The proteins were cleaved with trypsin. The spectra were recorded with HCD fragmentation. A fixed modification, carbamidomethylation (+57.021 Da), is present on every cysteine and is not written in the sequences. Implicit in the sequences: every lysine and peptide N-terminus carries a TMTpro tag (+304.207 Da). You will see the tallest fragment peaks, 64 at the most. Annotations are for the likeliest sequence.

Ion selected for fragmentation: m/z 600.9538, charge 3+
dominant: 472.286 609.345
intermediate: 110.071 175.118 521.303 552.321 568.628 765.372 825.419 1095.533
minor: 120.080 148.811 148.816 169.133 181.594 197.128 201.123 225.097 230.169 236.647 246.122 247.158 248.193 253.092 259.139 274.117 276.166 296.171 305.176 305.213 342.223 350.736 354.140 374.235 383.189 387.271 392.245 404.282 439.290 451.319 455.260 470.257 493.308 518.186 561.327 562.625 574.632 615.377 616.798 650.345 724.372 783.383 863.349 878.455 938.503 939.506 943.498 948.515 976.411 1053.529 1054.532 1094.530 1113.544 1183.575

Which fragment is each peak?
y1 +R at 175.12, y2 +T at 276.17, y4 +PV at 472.29, y4²⁺ at 236.65, y5 +H at 609.35, y5²⁺ at 305.18, y6 +D at 724.37, y7 +T at 825.42, y8 +L at 938.50, y9 +D at 1053.53, b4 at 863.35, y2-NH3 at 259.14, y4-NH3 at 455.26, y5-H2O²⁺ at 296.17, b2-H3PO4 at 521.30, b3-H3PO4 at 650.35, b4-H3PO4 at 765.37, b5-H3PO4 at 878.46, b7-H3PO4 at 1094.53, int PV-CO at 169.13, int PV at 197.13, int VT at 201.12, int DH-CO at 225.10, int DH at 253.09, int TDH at 354.14, immonium H at 110.07, immonium F at 120.08, intact tag at 305.21

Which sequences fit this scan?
{"S[+79.9663]FEDLTDHPVTR": "very high, 99%"}

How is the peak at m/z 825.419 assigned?
m/z 825.419 corresponds to y7, i.e. the last 7 residues (TDHPVTR), charge 1+.

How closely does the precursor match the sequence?
The mass error is -1.1 ppm, as the calculated m/z is 600.9545.